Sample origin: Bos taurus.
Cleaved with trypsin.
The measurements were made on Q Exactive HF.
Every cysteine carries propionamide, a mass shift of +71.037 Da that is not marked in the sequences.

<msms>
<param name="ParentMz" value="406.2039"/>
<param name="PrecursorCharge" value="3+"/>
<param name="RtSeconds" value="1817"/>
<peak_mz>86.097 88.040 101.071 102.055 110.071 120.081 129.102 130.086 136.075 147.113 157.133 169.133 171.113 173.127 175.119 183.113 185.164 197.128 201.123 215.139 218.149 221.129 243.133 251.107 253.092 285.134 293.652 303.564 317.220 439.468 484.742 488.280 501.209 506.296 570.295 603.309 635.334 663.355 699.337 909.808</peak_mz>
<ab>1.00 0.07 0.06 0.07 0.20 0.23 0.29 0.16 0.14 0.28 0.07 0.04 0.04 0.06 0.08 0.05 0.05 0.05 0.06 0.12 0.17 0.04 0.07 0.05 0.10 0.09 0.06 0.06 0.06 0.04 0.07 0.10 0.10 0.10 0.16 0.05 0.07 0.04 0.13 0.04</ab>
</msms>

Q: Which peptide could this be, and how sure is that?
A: TFHDLDGNVAK
Estimated confidence: 0.99
Runners-up: none found

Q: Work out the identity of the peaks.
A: 86.097: imm L/I, 88.040: imm D, 110.071: imm H, 120.081: imm F, 129.102: y1-H2O, 130.086: y1-NH3, 147.113: y1, 171.113: int(VA), 201.123: y2-NH3, 218.149: y2, 221.129: a2, 251.107: b4++, 253.092: int(HD), 285.134: int(FH), 317.220: y3, 484.742: y9++, 488.280: y5, 501.209: b4, 603.309: y6

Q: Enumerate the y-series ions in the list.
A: y1, y2, y3, y5, y6 and y9.

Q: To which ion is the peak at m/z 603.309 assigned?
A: The annotation at m/z 603.309 is y6, which stands for the last 6 residues (DGNVAK), charge 1+.

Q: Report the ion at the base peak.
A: Identity of m/z 86.097: imm L/I - the immonium ion of leucine or isoleucine.